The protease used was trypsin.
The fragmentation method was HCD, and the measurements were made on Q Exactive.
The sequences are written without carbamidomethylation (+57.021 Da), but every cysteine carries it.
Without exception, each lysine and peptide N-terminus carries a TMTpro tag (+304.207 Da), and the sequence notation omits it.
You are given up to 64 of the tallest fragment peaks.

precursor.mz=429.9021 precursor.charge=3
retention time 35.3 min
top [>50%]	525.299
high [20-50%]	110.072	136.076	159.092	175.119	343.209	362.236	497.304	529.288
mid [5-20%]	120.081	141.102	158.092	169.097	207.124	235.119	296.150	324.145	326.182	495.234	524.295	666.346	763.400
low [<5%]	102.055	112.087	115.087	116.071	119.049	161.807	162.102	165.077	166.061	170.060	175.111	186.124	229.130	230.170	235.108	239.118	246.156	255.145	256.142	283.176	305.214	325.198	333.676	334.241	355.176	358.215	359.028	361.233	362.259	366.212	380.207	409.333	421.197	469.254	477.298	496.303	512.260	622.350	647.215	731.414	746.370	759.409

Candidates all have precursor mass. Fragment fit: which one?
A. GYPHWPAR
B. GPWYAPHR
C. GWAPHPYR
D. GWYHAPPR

Answer: A
For the b and y ions, the match counts are 12 for A, 2 for B, 2 for C and 2 for D.

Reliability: confident
Fragment assignments:
mz,ion
175.119,y1+
246.156,y2+
343.209,y3+
529.288,y4+
666.346,y5+
333.676,y5++
763.400,y6+
362.236,b1+
525.299,b2+
622.350,b3+
759.409,b4+
380.207,b4++
158.092,y1-NH3+
229.130,y2-NH3+
325.198,y3-H2O+
326.182,y3-NH3+
512.260,y4-NH3+
746.370,y6-NH3+
334.241,a1+
497.304,a2+
731.414,a4+
141.102,PA-CO internal
169.097,PA internal
207.124,PH-CO internal
235.119,PH internal
296.150,HW-CO internal
324.145,HW internal
355.176,WPA internal
421.197,PHW internal
110.072,imm. H
112.087,imm. R-NH3
136.076,imm. Y
159.092,imm. W
305.214,whole tag